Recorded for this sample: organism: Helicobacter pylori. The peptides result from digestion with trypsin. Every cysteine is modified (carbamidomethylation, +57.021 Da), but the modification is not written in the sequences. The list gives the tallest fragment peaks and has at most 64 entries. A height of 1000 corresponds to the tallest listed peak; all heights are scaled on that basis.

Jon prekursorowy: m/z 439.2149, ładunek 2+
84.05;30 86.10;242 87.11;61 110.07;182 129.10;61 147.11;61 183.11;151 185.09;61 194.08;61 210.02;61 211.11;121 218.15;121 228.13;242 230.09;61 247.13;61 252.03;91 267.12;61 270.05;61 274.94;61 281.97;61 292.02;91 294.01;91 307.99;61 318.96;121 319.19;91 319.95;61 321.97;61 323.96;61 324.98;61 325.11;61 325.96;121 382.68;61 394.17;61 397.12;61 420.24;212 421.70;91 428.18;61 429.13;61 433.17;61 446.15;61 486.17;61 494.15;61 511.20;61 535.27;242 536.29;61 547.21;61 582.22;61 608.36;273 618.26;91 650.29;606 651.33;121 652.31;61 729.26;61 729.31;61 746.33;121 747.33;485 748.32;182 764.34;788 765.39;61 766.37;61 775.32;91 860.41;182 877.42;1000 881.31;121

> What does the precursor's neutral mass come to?
It is 876.415 Da, since (m/z − 1.00728) × 2 gives that value.

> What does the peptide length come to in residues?
Number of residues: 8.

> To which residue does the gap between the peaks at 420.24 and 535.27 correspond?
The gap equals 115.03 and corresponds to aspartate (D), which has a residue mass of 115.03.

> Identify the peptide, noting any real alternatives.
LNDDTTAK (99%)

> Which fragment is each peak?
imm(L/I) (86.10), y1-H2O (129.10), y1 (147.11), b2-NH3 (211.11), y2 (218.15), b2 (228.13), y3 (319.19), y7^2 (382.68), y4 (420.24), int(NDDT) (446.15), y5 (535.27), y6 (650.29), y7-H2O (746.33), y7-NH3 (747.33), y7 (764.34), parent (877.42)

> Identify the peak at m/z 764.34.
m/z 764.34 is due to y7, that is, the last 7 residues (NDDTTAK), charge 1+.

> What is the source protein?
Sec translocon accessory complex subunit YajC (yajC, O26075, Helicobacter pylori), residues 71 to 78.